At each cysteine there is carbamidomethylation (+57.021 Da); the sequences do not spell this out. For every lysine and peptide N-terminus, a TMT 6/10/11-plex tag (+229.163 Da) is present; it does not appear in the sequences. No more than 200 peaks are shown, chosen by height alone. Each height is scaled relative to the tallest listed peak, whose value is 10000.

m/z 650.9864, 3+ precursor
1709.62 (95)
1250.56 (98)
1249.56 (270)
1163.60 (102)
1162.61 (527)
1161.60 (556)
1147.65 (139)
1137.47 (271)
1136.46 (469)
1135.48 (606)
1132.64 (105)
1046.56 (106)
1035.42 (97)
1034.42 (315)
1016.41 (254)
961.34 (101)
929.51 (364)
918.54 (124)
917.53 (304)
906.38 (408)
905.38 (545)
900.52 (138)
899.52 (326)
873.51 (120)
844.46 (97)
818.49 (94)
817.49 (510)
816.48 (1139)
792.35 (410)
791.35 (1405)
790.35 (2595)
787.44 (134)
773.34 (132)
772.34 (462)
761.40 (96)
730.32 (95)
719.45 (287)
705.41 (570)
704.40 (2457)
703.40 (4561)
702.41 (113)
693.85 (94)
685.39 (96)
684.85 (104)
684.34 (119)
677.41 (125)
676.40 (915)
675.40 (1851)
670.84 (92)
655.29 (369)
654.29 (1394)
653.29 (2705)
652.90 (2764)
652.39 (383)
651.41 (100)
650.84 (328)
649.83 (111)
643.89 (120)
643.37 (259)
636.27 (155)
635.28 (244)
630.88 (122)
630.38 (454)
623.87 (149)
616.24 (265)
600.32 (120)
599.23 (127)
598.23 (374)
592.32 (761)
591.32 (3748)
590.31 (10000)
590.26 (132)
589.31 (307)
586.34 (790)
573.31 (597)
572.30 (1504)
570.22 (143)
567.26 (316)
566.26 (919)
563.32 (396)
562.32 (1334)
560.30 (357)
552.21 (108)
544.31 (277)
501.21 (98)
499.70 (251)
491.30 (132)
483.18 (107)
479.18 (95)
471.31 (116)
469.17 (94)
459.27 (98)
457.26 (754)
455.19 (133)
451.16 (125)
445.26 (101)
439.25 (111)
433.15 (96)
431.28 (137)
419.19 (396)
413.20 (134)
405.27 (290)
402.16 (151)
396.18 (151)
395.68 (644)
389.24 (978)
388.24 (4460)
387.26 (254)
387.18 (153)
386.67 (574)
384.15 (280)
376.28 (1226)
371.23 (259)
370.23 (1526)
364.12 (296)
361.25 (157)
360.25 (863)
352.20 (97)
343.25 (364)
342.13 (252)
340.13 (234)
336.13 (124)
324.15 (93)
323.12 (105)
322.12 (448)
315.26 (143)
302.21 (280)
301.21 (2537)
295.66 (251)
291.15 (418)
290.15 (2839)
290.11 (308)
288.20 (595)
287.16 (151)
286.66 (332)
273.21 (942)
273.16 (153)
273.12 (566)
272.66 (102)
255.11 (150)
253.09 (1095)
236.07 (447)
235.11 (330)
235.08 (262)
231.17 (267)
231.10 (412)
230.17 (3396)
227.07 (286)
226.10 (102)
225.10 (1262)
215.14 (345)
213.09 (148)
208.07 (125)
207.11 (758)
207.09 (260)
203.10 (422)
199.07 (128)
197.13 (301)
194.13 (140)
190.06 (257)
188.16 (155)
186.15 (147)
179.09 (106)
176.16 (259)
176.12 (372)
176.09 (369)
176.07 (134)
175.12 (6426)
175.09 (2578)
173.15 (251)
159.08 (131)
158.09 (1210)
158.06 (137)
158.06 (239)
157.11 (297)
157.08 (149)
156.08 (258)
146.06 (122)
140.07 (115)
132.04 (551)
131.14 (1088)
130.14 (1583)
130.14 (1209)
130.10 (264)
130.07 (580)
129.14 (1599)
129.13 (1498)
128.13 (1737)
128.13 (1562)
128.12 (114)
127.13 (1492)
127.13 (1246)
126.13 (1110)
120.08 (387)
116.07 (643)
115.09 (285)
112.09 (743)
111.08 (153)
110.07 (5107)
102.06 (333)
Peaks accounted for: y1 = 175.12, y2 = 290.15, y3 = 419.19, y4 = 566.26, y5 = 653.29, y6 = 790.35, y6++ = 395.68, y7 = 905.38, y8 = 1034.42, y9 = 1135.48, b1 = 301.21, b2 = 388.24, b3 = 590.31, b4 = 703.40, b5 = 816.48, b6 = 917.53, b8 = 1161.60, y1-H2O = 157.11, y1-NH3 = 158.09, y2-NH3 = 273.12, y3-NH3 = 402.16, y5-H2O = 635.28, y5-NH3 = 636.27, y6-H2O = 772.34, y6-H2O++ = 386.67, y8-H2O = 1016.41, b2-H2O = 370.23, b3-H2O = 572.30, b4-H2O = 685.39, b6-H2O = 899.52, b10-H2O++ = 684.34, a1 = 273.21, a2 = 360.25, a3 = 562.32, a4 = 675.40, int(LT-H2O) = 197.13, int(TE-CO) = 203.10, int(HS-H2O) = 207.09, int(SF-CO) = 207.11, int(TE-H2O) = 213.09, int(LT) = 215.14, int(HS) = 225.10, int(TE) = 231.10, int(SF) = 235.11, int(DH) = 253.09, int(SW(+15.99)) = 290.11, int(DHS-H2O) = 322.12, int(DHS) = 340.13, int(EDHS) = 469.17, int(SFED) = 479.18, int(TEDH) = 483.18, int(HSFE) = 501.21, immonium E = 102.06, immonium H = 110.07, immonium R-NH3 = 112.09, immonium F = 120.08, cleaved tag = 230.17, reporter ion = 126.13, reporter ion = 127.13, reporter ion = 127.13, reporter ion = 128.12, reporter ion = 128.13, reporter ion = 128.13, reporter ion = 129.13, reporter ion = 129.14, reporter ion = 130.14, reporter ion = 130.14, reporter ion = 131.14, immonium H 13C = 111.08, y1 13C = 176.12, int(HS) 13C = 226.10, cleaved tag 13C = 231.17, y2 13C = 291.15, b1 13C = 302.21, int(DHS-H2O) 13C = 323.12, a2 13C = 361.25, b2-H2O 13C = 371.23, y6-H2O++ 13C = 387.18, b2 13C = 389.24, y6++ 13C = 396.18, a3 13C = 563.32, y4 13C = 567.26, b3-H2O 13C = 573.31, b3 13C = 591.32, b3 13C2 = 592.32, y5 13C = 654.29, y5 13C2 = 655.29, a4 13C = 676.40, a4 13C2 = 677.41, b10-H2O++ 13C = 684.85, b4 13C = 704.40, b4 13C2 = 705.41, y6-H2O 13C = 773.34, y6 13C = 791.35, y6 13C2 = 792.35, b5 13C = 817.49, b5 13C2 = 818.49, b6-H2O 13C = 900.52, y7 13C = 906.38, b6 13C = 918.54, y8 13C = 1035.42, b8 13C = 1162.61, b8 13C2 = 1163.60
Proposed peptide: ASW(+15.99)ILTEDHSFEDR [strong, 90%]
PTMs: oxidation on W3
Chemical formula: C83[13C]4H128N21[15N]O29
Monoisotopic mass: 1949.9322 Da
Matched intensity: 79%
Protein's organism: Mus musculus
Neutral mass: 1949.937 Da
Order taken from the database: none

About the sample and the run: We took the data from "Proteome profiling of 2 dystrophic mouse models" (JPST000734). Species: Mus musculus. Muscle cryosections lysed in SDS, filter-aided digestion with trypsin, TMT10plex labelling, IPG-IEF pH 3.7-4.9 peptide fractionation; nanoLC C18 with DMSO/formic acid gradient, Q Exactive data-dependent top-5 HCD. Sample details: strain: C57BL/6 background; material: tibialis anterior muscle; health: mixed: healthy and Duchenne muscular dystrophy models; time: 16 weeks of age; multiplexed genotypes: wild type, mdx, mdx52 (3 mice each); fraction: IEF fraction 33. The protein sample was treated with trypsin for digestion. The mass spectrometer used was Q Exactive, with HCD as the fragmentation method.